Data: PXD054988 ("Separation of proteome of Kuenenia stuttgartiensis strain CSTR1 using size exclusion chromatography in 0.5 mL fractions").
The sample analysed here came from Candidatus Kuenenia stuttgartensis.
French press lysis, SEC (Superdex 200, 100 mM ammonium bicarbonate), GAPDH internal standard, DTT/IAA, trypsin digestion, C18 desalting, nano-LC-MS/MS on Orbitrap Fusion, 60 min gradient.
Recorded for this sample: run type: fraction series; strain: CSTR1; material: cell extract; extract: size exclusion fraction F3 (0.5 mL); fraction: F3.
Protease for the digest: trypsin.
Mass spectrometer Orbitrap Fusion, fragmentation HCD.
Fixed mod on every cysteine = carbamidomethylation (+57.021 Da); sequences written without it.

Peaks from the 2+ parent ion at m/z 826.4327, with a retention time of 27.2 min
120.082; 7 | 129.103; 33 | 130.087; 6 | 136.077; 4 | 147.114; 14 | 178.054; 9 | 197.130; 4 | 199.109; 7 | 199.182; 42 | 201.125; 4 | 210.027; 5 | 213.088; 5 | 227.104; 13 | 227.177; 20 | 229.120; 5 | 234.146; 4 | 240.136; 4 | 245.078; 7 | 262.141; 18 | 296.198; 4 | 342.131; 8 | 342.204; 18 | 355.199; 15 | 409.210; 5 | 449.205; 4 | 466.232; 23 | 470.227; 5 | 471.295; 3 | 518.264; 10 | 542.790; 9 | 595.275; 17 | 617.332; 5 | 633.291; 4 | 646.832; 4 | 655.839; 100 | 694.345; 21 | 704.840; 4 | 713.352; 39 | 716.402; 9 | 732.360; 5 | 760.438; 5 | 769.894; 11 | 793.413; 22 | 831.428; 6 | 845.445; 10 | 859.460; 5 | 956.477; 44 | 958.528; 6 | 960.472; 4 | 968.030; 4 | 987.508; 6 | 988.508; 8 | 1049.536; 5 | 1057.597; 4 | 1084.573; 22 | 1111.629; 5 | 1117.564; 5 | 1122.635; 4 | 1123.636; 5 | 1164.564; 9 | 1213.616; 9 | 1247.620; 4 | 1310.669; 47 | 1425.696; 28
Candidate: IIDPEKYVVEGFDK, 0.99
Formula: C77H118N16O24; Precursor error: +0.2 ppm; Share of listed intensity explained: 84%; Bonds covered: 13 of 13; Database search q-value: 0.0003; Neutral mass: 1650.851 Da; Specificity: one end was not made by the enzyme; Residues the ladder does not order: none
Marked peaks: 655.839: y11++ | 1310.669: y11 | 956.477: y8 | 199.182: a2 | 713.352: y12++ | 129.103: y1-H2O | 1425.696: y12 | 466.232: y4 | 793.413: y7 | 1084.573: y9 | 694.345: y6 | 227.177: b2 | 262.141: y2 | 342.204: b3 | 595.275: y5 | 355.199: int(PEK) | 147.114: y1 | 227.104: int(PE) | 769.894: y13++ | 518.264: int(PEKY) | 542.790: y9++ | 1213.616: y10 | 716.402: int(PEKYVV) | 342.131: int(DPE) | 120.082: imm(F) | 199.109: int(PE-CO) | 130.087: y1-NH3 | 958.528: b8 | 617.332: int(PEKYV) | 470.227: y8-NH3++ | 409.210: y3 | 859.460: b7 | 213.088: int(DP) | 229.120: int(ID) | 646.832: y11-H2O++ | 449.205: y4-NH3 | 201.125: int(ID-CO) | 1057.597: b9 | 704.840: y12-NH3++ | 136.077: imm(Y)